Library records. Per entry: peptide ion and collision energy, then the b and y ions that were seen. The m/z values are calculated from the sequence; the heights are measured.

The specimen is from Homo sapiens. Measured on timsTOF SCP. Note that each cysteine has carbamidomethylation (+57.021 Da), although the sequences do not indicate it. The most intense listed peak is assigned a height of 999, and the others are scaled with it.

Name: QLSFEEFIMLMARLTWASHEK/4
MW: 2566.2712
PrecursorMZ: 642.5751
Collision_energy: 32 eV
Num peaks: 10
329.182 999 b3
571.283 538 y5
599.820 802 y10²⁺
605.293 757 b5
665.340 840 y11²⁺
721.882 779 y12²⁺
734.336 462 b6
787.403 916 y13²⁺
881.404 553 b7
994.488 492 b8

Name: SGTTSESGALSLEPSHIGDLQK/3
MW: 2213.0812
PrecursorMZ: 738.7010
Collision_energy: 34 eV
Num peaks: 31
246.108 307 b3
275.171 250 y2
347.156 515 b4
388.255 73 y3
405.727 641 y7²⁺
434.188 553 b5
497.769 430 y9²⁺
560.304 423 y5
562.291 476 y10²⁺
563.231 522 b6
618.833 380 y11²⁺
650.263 277 b7
662.349 296 y12²⁺
673.388 392 y6
707.284 200 b8
718.891 680 y13²⁺
754.409 215 y14²⁺
778.321 380 b9
782.920 672 y15²⁺
810.447 138 y7
826.436 772 y16²⁺
827.900 42 b17²⁺
890.957 999 y17²⁺
891.405 96 b10
897.479 334 y8
934.473 884 y18²⁺
984.997 480 y19²⁺
994.532 515 y9
1123.574 196 y10
1220.564 173 b13
1323.690 69 y12

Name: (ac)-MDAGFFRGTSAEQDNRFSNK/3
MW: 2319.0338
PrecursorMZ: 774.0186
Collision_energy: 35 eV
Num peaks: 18
261.156 674 y2
289.085 713 b2
348.188 465 y3
360.122 434 b3
383.204 558 y6²⁺
417.144 635 b4
504.746 999 y8²⁺
513.229 720 b9²⁺
765.400 364 y6
805.388 426 y14²⁺
867.382 619 b7
880.427 627 y7
913.400 983 b16²⁺
980.967 937 y17²⁺
1025.451 875 b9
1073.999 705 y19²⁺
1087.471 875 b19²⁺
1112.483 666 b10

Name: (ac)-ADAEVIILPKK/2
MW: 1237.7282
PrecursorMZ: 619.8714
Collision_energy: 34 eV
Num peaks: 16
229.082 208 b2
275.208 53 y2
300.119 337 b3
372.261 358 y3
429.162 999 b4
485.345 192 y4
528.230 406 b5
598.429 161 y5
641.314 242 b6
711.513 268 y6
754.398 135 b7
810.581 234 y7
867.482 85 b8
939.624 134 y8
1010.661 124 y9
1125.688 135 y10

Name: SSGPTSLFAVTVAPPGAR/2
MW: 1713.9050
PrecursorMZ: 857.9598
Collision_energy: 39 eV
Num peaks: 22
329.146 32 b4
400.230 96 y4
430.193 73 b5
497.283 999 y5
517.225 79 b6
568.320 400 y6
630.309 181 b7
667.389 134 y7
768.436 409 y8
777.378 152 b8
848.415 114 b9
867.505 177 y9
938.542 152 y10
947.483 92 b10
1048.531 50 b11
1085.610 124 y11
1147.599 59 b12
1198.694 32 y12
1218.636 16 b13
1285.726 20 y13
1386.774 28 y14
1540.801 44 b17

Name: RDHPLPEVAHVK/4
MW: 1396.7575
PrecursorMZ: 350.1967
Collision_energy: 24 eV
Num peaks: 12
272.135 349 b2
310.169 595 b5²⁺
383.240 391 y3
409.194 727 b3
454.277 302 y4
495.293 366 y9²⁺
506.247 230 b4
553.346 565 y5
619.331 999 b5
682.388 238 y6
779.441 230 y7
845.426 327 b7

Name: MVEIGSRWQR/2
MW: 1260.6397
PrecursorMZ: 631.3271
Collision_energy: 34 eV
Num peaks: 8
360.159 999 b3
473.243 415 b4
489.257 860 y3
773.397 77 b7
789.411 868 y6
902.495 154 y7
1031.538 500 y8
1087.535 461 b9

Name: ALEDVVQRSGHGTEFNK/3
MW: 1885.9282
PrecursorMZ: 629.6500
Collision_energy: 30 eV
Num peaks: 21
314.171 611 b3
408.224 798 y3
416.701 611 y7²⁺
429.198 597 b4
528.266 740 b5
528.278 388 b10²⁺
537.267 999 y4
566.778 367 y10²⁺
625.318 949 b12²⁺
630.808 826 y11²⁺
638.314 496 y5
675.842 575 b13²⁺
680.342 568 y12²⁺
695.336 899 y6
729.876 560 y13²⁺
787.390 661 y14²⁺
851.911 719 y15²⁺
870.919 704 b16²⁺
908.453 172 y16²⁺
911.495 439 b8
1055.548 467 b10

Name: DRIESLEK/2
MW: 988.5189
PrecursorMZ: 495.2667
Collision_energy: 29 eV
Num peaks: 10
272.135 594 b2
276.155 688 y2
385.219 760 b3
389.239 739 y3
476.271 659 y4
514.262 615 b4
601.294 724 b5
605.314 717 y5
714.378 739 b6
843.421 999 b7

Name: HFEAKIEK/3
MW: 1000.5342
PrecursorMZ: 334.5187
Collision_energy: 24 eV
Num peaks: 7
276.155 586 y2
285.135 456 b2
389.239 532 y3
414.177 364 b3
485.214 614 b4
588.372 483 y5
613.309 999 b5

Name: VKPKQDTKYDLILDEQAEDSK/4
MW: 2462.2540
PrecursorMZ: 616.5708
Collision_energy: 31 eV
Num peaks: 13
461.193 179 y8²⁺
463.277 635 b8²⁺
478.214 493 y4
549.251 561 y5
602.322 796 b10²⁺
658.864 956 b11²⁺
677.310 783 y6
715.406 999 b12²⁺
797.452 351 b7
806.353 629 y7
829.462 191 b14²⁺
921.380 765 y8
1316.721 210 b11

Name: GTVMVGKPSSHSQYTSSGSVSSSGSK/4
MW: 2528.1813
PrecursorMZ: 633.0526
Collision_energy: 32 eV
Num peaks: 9
291.166 483 y3
389.185 216 b4
465.230 999 y5
488.254 616 b5
552.262 508 y6
651.331 549 y7
795.384 583 y9
939.936 982 b19²⁺
944.487 83 b10